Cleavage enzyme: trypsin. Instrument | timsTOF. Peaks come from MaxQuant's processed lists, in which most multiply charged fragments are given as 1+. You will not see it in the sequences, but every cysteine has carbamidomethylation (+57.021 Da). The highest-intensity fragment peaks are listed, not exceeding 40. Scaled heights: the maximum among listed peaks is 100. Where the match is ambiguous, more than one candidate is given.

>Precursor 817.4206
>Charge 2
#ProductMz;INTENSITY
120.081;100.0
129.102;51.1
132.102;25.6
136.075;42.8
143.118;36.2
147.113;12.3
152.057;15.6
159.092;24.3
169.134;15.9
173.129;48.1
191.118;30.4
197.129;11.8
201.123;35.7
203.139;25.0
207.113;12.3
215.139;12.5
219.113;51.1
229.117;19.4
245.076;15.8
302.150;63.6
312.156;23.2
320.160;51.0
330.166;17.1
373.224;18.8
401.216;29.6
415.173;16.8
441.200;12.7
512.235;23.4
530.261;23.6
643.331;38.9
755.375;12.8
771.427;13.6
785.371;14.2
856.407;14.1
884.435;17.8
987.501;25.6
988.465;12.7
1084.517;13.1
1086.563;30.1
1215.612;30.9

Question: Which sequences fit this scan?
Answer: FATVEVTDKPVDEAL (prob. 99%)

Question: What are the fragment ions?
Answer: 120.081 [imm(F)]; 132.102 [y1]; 169.134 [int. PV-CO]; 173.129 [int. TV-CO]; 191.118 [a2]; 197.129 [int. PV]; 201.123 [int. TV]; 203.139 [y2]; 219.113 [b2]; 229.117 [int. VE]; 245.076 [int. DE]; 302.150 [b3-H2O]; 312.156 [int. PVD]; 320.160 [b3]; 330.166 [int. TVE]; 401.216 [b4-H2O]; 441.200 [int. PVDE]; 512.235 [int. PVDEA]; 530.261 [b5-H2O]; 643.331 [y6]; 771.427 [y7]; 987.501 [y9]; 1086.563 [y10]; 1215.612 [y11]

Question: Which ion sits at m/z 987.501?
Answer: That's y9 at m/z 987.501, in other words the last 9 residues (TDKPVDEAL), charge 1+.

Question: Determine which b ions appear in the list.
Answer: b2 and b3.

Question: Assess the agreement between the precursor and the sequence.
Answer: We calculate m/z 817.4196, so the error is +1.2 ppm.

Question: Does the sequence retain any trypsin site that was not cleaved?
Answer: Zero.